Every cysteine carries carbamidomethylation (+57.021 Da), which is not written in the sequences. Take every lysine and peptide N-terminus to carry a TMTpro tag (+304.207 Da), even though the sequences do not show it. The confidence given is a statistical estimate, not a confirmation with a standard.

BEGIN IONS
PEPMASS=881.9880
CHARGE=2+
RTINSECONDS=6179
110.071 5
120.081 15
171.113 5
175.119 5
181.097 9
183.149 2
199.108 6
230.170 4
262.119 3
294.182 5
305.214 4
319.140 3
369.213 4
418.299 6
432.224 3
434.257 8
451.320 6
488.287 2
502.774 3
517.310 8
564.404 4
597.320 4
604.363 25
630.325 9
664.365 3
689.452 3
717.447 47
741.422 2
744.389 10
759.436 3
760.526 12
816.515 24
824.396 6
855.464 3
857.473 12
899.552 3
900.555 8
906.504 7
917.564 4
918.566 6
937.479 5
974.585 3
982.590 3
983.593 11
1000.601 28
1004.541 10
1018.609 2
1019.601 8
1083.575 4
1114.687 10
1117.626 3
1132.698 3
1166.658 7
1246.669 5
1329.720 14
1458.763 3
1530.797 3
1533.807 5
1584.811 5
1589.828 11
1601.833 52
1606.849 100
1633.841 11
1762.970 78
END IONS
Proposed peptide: EYFIFLELATGR - 99%
Chemical formula: C78[13C]7H128N16[15N]2O22
Precursor error: -0.7 ppm
Share of listed intensity explained: 29%
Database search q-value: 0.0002
Protein: CaM kinase-like vesicle-associated protein (Camkv, Q63092)
Location: 94-105
Organism: Rattus norvegicus
Interpreted peaks:
175.119 y1
517.310 y5
759.436 y7
906.504 y8
1166.658 y10
1329.720 y11
434.257 b1
597.320 b2
744.389 b3
857.473 b4
1004.541 b5
1117.626 b6
1246.669 b7
741.422 y7-H2O
1762.970 p
120.081 F immonium
305.214 intact tag

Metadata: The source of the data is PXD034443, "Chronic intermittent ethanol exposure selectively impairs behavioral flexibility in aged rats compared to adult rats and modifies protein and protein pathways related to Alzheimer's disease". Sample species: Rattus norvegicus. Sample details: material: hippocampus; time: young adult (8 weeks old at start); tmt mix: ethanol gavage and water gavage rats; fraction: 12. Enzyme used for proteolysis: trypsin. The peptides were measured on Q Exactive HF.